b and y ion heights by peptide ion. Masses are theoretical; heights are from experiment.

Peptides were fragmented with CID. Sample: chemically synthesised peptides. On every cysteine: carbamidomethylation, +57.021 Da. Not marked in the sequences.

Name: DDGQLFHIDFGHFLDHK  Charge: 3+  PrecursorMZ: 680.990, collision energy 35
200.103	1	y3(2+)
231.061	3	b2
256.645	1	y4(2+)
284.172	13	y2
288.083	1	b3
330.179	1	y5(2+)
398.709	4	y6(2+)
399.199	4	y3
407.180	1	b7(2+)
416.141	4	b4
500.754	10	y8(2+)
512.283	3	y4
521.235	1	b9(2+)
529.225	4	b5
558.267	1	y9(2+)
623.280	2	b11(2+)
659.351	5	y5
683.339	1	y11(2+)
691.810	3	b12(2+)
756.873	12	y12(2+)
765.344	5	b13(2+)
796.410	2	y6
813.415	25	y13(2+)
821.886	5	b14(2+)
853.432	1	y7
879.400	100	b15(2+)
905.955	10	y15(2+)
926.437	3	b8
947.929	17	b16(2+)
963.468	1	y16(2+)
1000.500	1	y8
1041.464	20	b9
1115.527	2	y9
1188.532	2	b10
1228.611	1	y10
1245.553	2	b11
1365.670	1	y11
1382.612	1	b12
1512.738	1	y12
1529.681	1	b13
1625.822	1	y13
1642.765	1	b14
1757.792	1	b15

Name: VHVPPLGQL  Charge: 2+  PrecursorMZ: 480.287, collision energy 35
237.135	6	b2
260.160	4	y2
265.658	1	b5(2+)
317.182	11	y3
322.200	2	b6(2+)
336.203	34	b3
350.711	16	b7(2+)
414.740	100	b8(2+)
430.266	1	y4
433.256	2	b4
527.319	7	y5
530.309	3	b5
624.372	23	y6
643.393	53	b6
700.414	14	b7
723.440	5	y7
828.473	19	b8
860.499	1	y8

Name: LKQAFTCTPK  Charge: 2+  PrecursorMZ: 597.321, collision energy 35
242.186	24	b2
244.166	6	y2
345.203	4	b6(2+)
345.213	4	y3
370.245	18	b3
377.184	1	y6(2+)
412.702	1	y7(2+)
425.218	1	b7(2+)
441.282	8	b4
475.742	1	b8(2+)
476.731	3	y8(2+)
505.244	7	y4
540.779	24	y9(2+)
588.350	52	b5
606.292	16	y5
689.398	3	b6
753.360	30	y6
824.397	50	y7
849.429	3	b7
950.476	11	b8
952.456	100	y8
1047.529	1	b9
1080.551	1	y9

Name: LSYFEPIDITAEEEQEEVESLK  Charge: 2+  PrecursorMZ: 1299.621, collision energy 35
364.187	1	b3
476.271	4	y4
511.255	1	b4
575.340	4	y5
640.298	6	b5
704.383	5	y6
710.328	1	y12(2+)
737.350	2	b6
817.394	1	y14(2+)
833.425	7	y7
850.435	7	b7
931.449	2	y16(2+)
961.484	7	y8
965.461	8	b8
979.976	25	y17(2+)
1044.497	8	y18(2+)
1078.546	15	b9
1090.526	15	y9
1118.031	6	y19(2+)
1179.593	8	b10
1199.563	10	y20(2+)
1219.569	28	y10
1243.079	4	y21(2+)
1250.630	6	b11
1348.611	32	y11
1379.673	6	b12
1419.649	39	y12
1508.716	4	b13
1520.696	82	y13
1633.780	24	y14
1637.758	3	b14
1748.807	30	y15
1765.817	2	b15
1861.891	2	y16
1894.859	2	b16
1958.944	100	y17

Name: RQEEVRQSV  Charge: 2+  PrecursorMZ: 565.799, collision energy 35
205.118	4	y2
285.167	7	b2
333.177	2	y3
399.714	30	b6(2+)
414.210	27	b3
423.719	1	y7(2+)
463.744	14	b7(2+)
487.749	7	y8(2+)
489.278	13	y4
507.260	36	b8(2+)
543.252	100	b4
588.346	86	y5
642.321	19	b5
717.389	22	y6
798.422	6	b6
846.432	8	y7
926.480	1	b7
974.490	12	y8

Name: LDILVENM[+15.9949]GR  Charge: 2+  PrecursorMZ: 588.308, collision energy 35
175.119	1	y1
229.118	9	b2
232.140	6	y2
342.202	43	b3
361.169	1	y6(2+)
379.176	5	y3
417.711	3	y7(2+)
455.286	31	b4
474.253	29	y8(2+)
493.219	29	y4
531.766	1	y9(2+)
554.355	52	b5
622.261	100	y5
683.397	14	b6
721.330	86	y6
797.440	4	b7
834.414	46	y7
944.476	7	b8
947.498	8	y8
1001.497	2	b9
1062.525	1	y9

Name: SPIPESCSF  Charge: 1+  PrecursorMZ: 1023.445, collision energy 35
298.176	1	b3
395.229	1	b4
413.149	1	y3
500.181	2	y4
524.271	3	b5
611.304	2	b6
629.224	1	y5
726.276	100	y6
771.334	4	b7
839.360	8	y7
858.366	4	b8
936.413	1	y8

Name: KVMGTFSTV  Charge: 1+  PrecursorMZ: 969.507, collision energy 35
306.166	1	y3
359.211	5	b3
416.233	7	b4
453.234	2	y4
517.280	21	b5
554.282	4	y5
611.304	6	y6
664.349	71	b6
742.344	39	y7
751.381	65	b7
841.412	13	y8
852.428	100	b8

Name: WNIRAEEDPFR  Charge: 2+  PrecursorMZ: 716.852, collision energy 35
301.130	1	b2
321.180	1	b5(2+)
322.187	1	y2
332.158	2	y5(2+)
414.214	1	b3
419.240	64	y3
432.198	1	y7(2+)
450.222	1	b7(2+)
510.249	1	y8(2+)
534.267	5	y4
556.262	1	b9(2+)
566.791	1	y9(2+)
570.315	2	b4
623.812	1	y10(2+)
629.796	1	b10(2+)
641.352	1	b5
663.310	4	y5
770.394	4	b6
792.352	1	y6
863.389	2	y7
899.437	7	b7
1014.464	100	b8
1019.490	1	y8
1111.517	1	b9
1132.575	1	y9
1246.617	1	y10
1258.585	2	b10

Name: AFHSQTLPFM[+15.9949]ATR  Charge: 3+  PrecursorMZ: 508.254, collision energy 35
174.106	1	y3(2+)
175.119	2	y1
219.113	1	b2
222.106	1	b4(2+)
247.623	1	y4(2+)
276.167	1	y2
286.135	1	b5(2+)
336.659	2	b6(2+)
347.204	4	y3
356.172	1	b3
369.684	98	y6(2+)
393.201	73	b7(2+)
426.226	5	y7(2+)
441.727	5	b8(2+)
443.204	1	b4
494.239	10	y4
515.261	2	b9(2+)
540.779	1	y9(2+)
571.262	3	b5
584.295	1	y10(2+)
588.779	12	b10(2+)
641.308	4	y5
652.824	2	y11(2+)
672.310	6	b6
726.359	1	y12(2+)
738.360	100	y6
785.394	39	b7
851.444	1	y7
1029.515	1	b9
1080.551	1	y9

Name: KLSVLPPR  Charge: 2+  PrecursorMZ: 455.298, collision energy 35
175.119	4	y1
241.658	1	y4(2+)
242.186	13	b2
271.189	1	b5(2+)
272.172	2	y2
291.192	1	y5(2+)
319.715	1	b6(2+)
329.218	3	b3
368.242	2	b7(2+)
369.224	50	y3
391.250	2	y7(2+)
428.287	13	b4
482.309	27	y4
541.371	19	b5
581.377	14	y5
638.424	1	b6
668.409	100	y6
735.476	1	b7
781.493	56	y7